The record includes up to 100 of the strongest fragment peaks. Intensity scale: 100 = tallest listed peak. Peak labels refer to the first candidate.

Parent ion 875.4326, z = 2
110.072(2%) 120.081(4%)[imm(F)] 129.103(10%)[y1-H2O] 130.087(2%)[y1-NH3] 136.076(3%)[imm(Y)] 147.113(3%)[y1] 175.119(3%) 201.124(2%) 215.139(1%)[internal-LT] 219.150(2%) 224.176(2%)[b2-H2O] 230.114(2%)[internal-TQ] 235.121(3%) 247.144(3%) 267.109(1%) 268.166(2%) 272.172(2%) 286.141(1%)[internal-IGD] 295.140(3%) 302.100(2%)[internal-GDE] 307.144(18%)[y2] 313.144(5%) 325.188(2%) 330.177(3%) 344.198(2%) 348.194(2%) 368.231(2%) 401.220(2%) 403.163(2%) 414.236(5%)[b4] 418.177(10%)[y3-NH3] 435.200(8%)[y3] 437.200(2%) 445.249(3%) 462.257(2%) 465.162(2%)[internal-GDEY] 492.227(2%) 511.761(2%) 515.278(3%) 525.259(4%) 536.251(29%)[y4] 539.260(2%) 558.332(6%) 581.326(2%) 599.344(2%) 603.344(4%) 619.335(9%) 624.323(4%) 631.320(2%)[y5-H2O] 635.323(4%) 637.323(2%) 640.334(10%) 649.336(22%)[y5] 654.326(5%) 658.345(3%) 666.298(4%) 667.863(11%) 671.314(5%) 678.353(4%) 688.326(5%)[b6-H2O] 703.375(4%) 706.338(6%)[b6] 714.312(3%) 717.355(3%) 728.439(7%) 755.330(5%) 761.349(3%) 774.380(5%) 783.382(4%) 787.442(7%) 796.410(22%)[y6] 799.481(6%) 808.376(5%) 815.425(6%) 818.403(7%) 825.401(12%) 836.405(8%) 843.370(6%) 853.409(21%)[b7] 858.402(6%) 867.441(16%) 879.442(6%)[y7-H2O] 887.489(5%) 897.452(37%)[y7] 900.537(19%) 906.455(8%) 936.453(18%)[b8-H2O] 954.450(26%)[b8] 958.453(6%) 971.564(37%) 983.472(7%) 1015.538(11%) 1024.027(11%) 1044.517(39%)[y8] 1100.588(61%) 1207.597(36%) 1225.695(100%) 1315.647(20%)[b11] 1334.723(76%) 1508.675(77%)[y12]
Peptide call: KIGDEYFTFLTQC[+57.0215]K
Posterior probability: 0.99
Other candidates: n/a
PTMs: carbamidomethylation on C13 | Chemical formula: C80H120N18O24S | Calculated mass: 1748.8444 Da | Matched intensity: 39% | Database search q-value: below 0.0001 | Source protein: T-complex protein 1 subunit gamma (BN1205_043850, B9Q045) | Location: 357-370 | Taxon: Toxoplasma gondii | Order not shown by the fragments: K1-I2, G3-D4, E5-Y6

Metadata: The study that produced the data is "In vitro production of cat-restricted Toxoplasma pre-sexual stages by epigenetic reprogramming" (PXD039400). Organisms in this study: Homo sapiens and Toxoplasma gondii RH. Recorded for this sample: strain: RH AP2XII-1 mAID / AP2XI-2 mAID; material: infected human foreskin fibroblast cells; genotype: AP2XII-1 and AP2XI-2 conditional double knockdown (auxin-inducible degron); treatment: indole-3-acetic acid (AP2 depletion); time: 48 h; medium: DMEM with 10% fetal bovine serum. Peptides were generated by digestion with trypsin. Data acquired on Q Exactive HF.